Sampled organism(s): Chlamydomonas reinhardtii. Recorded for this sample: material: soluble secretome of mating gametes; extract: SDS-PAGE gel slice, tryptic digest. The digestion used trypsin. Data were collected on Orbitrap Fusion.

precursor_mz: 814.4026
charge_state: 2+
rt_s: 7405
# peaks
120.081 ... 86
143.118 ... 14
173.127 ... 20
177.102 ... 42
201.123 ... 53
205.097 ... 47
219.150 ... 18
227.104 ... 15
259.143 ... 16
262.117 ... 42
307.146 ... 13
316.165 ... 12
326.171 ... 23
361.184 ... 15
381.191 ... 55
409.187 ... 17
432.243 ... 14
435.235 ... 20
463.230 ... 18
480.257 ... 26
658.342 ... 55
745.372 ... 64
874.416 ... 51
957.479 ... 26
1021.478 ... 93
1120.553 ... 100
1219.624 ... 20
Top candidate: GFGFVVFESPEVADK 0.99
PTMs: none
Elemental formula: C77H110N16O23
Calculated monoisotopic mass: 1626.7930 Da
Intensity explained: 74%
Protein: RRM domain-containing protein (CHLRE_07g330300v5, A0A2K3DJU4)
Residues: 55-69
Species: Chlamydomonas reinhardtii
Precursor neutral mass: 1626.791 Da
Residues whose order the peaks leave open: G1-F2, P10-E11, V12-K15
Ion assignments:
| m/z | ion |
|---|---|
| 120.081 | imm F |
| 177.102 | a2 |
| 205.097 | b2 |
| 227.104 | int(PE) |
| 262.117 | b3 |
| 326.171 | int(PEV) |
| 381.191 | a4 |
| 409.187 | b4 |
| 432.243 | y4 |
| 658.342 | y6 |
| 745.372 | y7 |
| 874.416 | y8 |
| 1021.478 | y9 |
| 1120.553 | y10 |
| 1219.624 | y11 |